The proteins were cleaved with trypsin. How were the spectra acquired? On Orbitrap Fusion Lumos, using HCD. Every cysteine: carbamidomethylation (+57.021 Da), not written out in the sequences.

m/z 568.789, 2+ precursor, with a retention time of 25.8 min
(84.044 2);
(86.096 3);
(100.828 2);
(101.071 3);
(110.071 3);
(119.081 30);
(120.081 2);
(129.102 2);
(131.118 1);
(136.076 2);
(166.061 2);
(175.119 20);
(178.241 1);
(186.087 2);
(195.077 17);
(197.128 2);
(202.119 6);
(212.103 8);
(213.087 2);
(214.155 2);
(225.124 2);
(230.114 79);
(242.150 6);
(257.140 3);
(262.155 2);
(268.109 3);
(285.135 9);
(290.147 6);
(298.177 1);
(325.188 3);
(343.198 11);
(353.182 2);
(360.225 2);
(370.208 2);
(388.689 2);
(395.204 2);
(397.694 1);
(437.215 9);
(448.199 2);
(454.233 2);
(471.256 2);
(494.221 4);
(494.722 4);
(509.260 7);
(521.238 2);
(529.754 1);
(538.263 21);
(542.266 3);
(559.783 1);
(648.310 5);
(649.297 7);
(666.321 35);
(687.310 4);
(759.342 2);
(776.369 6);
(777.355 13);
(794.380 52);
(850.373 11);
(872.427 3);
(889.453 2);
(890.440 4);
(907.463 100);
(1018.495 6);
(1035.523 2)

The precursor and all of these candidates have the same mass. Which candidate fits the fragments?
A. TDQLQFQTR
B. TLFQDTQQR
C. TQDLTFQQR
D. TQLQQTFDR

Option D: TQLQQTFDR. b and y ions matched in the spectrum: 2 for A, 2 for B, 5 for C and 13 for D.

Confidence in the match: firm, 99%
Fragment ions:
175.119,y1
290.147,y2
437.215,y3
538.263,y4
666.321,y5
794.380,y6
397.694,y6^2+
907.463,y7
454.233,y7^2+
1035.523,y8
230.114,b2
343.198,b3
471.256,b4
521.238,y4-17
648.310,y5-18
649.297,y5-17
776.369,y6-18
777.355,y6-17
388.689,y6-18^2+
889.453,y7-18
890.440,y7-17
1018.495,y8-17
509.260,y8-18^2+
212.103,b2-18
213.087,b2-17
325.188,b3-18
202.119,a2
559.783,prec-18^2+
214.155,int. QL-28
242.150,int. QL
370.208,int. QLQ
84.044,imm(Q-17)
86.096,imm(L/I)
101.071,imm(Q)
120.081,imm(F)
Likely also present: FHYYEGYR (2+, m/z 567.75): b2 285.135, y3 395.204, b3 448.199, y5 687.310, y6 850.373